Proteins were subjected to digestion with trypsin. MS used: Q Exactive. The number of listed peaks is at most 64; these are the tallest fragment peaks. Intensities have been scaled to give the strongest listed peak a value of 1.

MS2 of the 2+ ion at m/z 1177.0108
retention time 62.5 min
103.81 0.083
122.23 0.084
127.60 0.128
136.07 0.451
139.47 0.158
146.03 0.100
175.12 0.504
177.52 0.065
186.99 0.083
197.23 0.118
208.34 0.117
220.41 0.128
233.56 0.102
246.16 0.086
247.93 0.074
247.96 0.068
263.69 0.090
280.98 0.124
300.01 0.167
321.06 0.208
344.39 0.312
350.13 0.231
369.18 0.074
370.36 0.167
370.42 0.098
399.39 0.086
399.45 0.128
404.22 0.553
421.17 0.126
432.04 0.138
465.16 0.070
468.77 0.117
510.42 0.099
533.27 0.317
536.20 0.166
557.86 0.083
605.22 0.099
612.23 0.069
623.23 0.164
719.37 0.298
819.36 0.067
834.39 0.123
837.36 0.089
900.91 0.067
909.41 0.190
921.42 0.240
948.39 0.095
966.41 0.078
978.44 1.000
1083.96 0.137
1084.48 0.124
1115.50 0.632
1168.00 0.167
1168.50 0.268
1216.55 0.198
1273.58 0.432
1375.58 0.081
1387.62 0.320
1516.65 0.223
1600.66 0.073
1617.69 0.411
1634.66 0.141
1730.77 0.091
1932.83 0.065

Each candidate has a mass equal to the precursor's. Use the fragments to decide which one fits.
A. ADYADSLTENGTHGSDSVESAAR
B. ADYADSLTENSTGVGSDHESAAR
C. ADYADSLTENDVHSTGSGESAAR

ADYADSLTENGTHGSDSVESAAR, choice A.

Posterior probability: 99%
Peak assignments: 175.12 y1, 246.16 y2, 404.22 y4, 533.27 y5, 719.37 y7, 834.39 y8, 921.42 y9, 978.44 y10, 1115.50 y11, 1216.55 y12, 1273.58 y13, 1387.62 y14, 1516.65 y15, 1617.69 y16, 1730.77 y17, 909.41 y18++, 1932.83 y19, 1083.96 y21++, 350.13 b3, 421.17 b4, 536.20 b5, 623.23 b6, 837.36 b8, 966.41 b9, 1375.58 b13, 1634.66 b16, 1600.66 y16-NH3, 900.91 y18-NH3++, 605.22 b6-H2O, 819.36 b8-H2O, 948.39 b9-H2O, 1168.00 parent-H2O++, 1168.50 parent-NH3++, 465.16 DYAD internal, 136.07 imm(Y)